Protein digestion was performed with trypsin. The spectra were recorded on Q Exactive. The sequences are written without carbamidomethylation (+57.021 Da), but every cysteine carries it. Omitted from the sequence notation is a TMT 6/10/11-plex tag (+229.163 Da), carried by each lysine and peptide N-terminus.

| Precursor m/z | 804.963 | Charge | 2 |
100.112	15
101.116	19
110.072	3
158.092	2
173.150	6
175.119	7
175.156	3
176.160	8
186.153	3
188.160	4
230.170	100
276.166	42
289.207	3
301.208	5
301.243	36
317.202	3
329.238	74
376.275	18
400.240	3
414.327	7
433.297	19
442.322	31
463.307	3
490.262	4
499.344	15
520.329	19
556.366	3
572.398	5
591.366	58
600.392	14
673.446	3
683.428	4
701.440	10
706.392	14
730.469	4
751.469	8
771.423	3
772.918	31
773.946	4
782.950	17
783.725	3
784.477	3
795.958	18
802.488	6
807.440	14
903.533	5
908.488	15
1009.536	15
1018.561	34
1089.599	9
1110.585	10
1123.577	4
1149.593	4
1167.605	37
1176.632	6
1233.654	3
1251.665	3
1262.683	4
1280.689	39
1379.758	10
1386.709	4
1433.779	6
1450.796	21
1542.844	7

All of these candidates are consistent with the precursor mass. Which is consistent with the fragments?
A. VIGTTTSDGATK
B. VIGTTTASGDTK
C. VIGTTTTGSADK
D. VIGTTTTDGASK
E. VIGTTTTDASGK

E. Matched b and y ions: 14 for A, 14 for B, 16 for C, 19 for D and 22 for E.

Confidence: 0.99
Assignments: 376.275 (y1 +K), 433.297 (y2 +G), 520.329 (y3 +S), 591.366 (y4 +A), 706.392 (y5 +D), 807.440 (y6 +T), 908.488 (y7 +T), 1009.536 (y8 +T), 1110.585 (y9 +T), 1167.605 (y10 +G), 1280.689 (y11 +I), 329.238 (b1 +V), 442.322 (b2 +I), 499.344 (b3 +G), 600.392 (b4 +T), 701.440 (b5 +T), 802.488 (b6 +T), 903.533 (b7 +T), 1018.561 (b8 +D), 1089.599 (b9 +A), 1176.632 (b10 +S), 1233.654 (b11 +G), 1149.593 (y10-H2O), 1262.683 (y11-H2O), 683.428 (b5-H2O), 784.477 (b6-H2O), 301.243 (a1), 414.327 (a2), 572.398 (a4), 673.446 (a5), 795.958 (parent-H2O++), 230.170 (intact tag)